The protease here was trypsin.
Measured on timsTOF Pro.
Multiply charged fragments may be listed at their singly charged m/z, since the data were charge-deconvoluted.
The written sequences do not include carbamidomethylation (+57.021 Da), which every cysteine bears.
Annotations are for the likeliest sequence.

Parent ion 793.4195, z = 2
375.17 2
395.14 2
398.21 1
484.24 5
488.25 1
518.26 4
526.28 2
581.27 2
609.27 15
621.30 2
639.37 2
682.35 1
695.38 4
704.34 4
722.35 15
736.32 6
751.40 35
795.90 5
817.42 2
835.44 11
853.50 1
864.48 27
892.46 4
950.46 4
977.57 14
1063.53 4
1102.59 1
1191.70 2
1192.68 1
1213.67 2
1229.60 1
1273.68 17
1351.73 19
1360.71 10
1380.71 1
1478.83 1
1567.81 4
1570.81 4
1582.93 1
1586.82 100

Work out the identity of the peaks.
y7 751.40
y8 864.48
y11 1351.73
b5 722.35
b4 609.27
y9 977.57
b6 835.44
y4 484.24
b7 892.46
b5-H2O 704.34
y10 1191.70
a4 581.27
b6-H2O 817.42
b3 395.14
CK[+86.0368] internal 375.17
CK[+86.0368]I internal 488.25
b9 1102.59

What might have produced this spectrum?
SFCK[+86.0368]ILGPLSYSK
Estimated probability: 0.90
Runners-up: n/a

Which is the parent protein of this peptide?
Lumican (Lum, P51885), residues 293 to 305.

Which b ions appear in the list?
b3, b4, b5, b6, b7 and b9.

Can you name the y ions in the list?
y4, y7, y8, y9, y10 and y11.